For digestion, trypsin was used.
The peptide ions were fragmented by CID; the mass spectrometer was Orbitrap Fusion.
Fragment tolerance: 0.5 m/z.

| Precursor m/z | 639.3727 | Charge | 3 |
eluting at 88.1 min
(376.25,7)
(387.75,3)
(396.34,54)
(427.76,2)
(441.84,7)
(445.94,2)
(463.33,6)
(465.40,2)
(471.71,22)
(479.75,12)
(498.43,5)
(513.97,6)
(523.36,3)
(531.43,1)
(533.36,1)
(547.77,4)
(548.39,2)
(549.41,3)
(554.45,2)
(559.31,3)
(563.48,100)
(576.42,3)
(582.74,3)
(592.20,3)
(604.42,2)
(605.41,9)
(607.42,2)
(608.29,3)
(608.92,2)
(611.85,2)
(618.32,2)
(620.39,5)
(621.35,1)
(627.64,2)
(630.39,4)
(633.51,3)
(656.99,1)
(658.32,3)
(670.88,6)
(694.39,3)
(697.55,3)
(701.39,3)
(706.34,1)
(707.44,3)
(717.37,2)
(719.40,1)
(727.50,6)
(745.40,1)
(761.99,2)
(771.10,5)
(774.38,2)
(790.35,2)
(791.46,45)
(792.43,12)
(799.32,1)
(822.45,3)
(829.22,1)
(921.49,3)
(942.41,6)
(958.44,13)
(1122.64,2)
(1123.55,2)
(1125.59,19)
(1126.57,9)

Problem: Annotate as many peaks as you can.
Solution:
y_1+	376.25
y_2+	523.36
y_4+	694.39
y_5+	791.46
y_5++	396.34
y_6++	445.94
y_9++	608.29
b_4+	701.39
b_7++	513.97
b_8+	1125.59
b_8++	563.48
b_12++	771.10
y_3-NH3+	620.39
y_3-NH3+ isotope	621.35
y_5+ isotope	792.43
b_8+ isotope	1126.57

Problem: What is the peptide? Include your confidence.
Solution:
1. M(+15.99)K(+229.16)PVPDLVPGNFK(+229.16) [fairly confident, 95%]

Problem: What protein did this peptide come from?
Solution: Fibrinogen alpha chain (FGA, P02671), residues 226 to 238.